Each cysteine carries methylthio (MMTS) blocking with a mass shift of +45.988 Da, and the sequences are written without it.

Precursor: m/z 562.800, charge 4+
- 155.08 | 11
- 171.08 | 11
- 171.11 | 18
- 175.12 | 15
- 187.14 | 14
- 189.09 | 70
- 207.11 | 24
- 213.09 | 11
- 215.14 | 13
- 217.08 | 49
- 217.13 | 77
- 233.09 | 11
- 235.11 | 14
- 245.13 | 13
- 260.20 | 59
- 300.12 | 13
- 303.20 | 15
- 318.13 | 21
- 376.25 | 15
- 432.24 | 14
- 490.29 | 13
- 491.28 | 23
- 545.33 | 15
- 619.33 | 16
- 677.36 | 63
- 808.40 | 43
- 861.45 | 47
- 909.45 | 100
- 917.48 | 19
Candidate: LGPFPKDEEFVKEIETELK [90%]
Calculated monoisotopic mass: 2247.1675 Da | Backbone bonds with an ion: 6 of 18
Fragment annotation:
- 155.08 | 11 = unassigned
- 171.08 | 11 = unassigned
- 171.11 | 18 = b2
- 175.12 | 15 = unassigned
- 187.14 | 14 = unassigned
- 189.09 | 70 = unassigned
- 207.11 | 24 = unassigned
- 213.09 | 11 = unassigned
- 215.14 | 13 = unassigned
- 217.08 | 49 = unassigned
- 217.13 | 77 = unassigned
- 233.09 | 11 = unassigned
- 235.11 | 14 = unassigned
- 245.13 | 13 = unassigned
- 260.20 | 59 = y2
- 300.12 | 13 = unassigned
- 303.20 | 15 = unassigned
- 318.13 | 21 = unassigned
- 376.25 | 15 = unassigned
- 432.24 | 14 = unassigned
- 490.29 | 13 = y4
- 491.28 | 23 = unassigned
- 545.33 | 15 = unassigned
- 619.33 | 16 = y5
- 677.36 | 63 = unassigned
- 808.40 | 43 = unassigned
- 861.45 | 47 = y7
- 909.45 | 100 = unassigned
- 917.48 | 19 = y15(2+)

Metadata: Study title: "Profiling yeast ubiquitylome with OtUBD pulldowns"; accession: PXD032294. Species of origin: Saccharomyces cerevisiae. Recorded for this sample: material: whole cell lysate, affinity pulldown eluate; medium: YPD; time: mid-exponential phase. Digestion enzyme: trypsin. These spectra were measured on Q Exactive.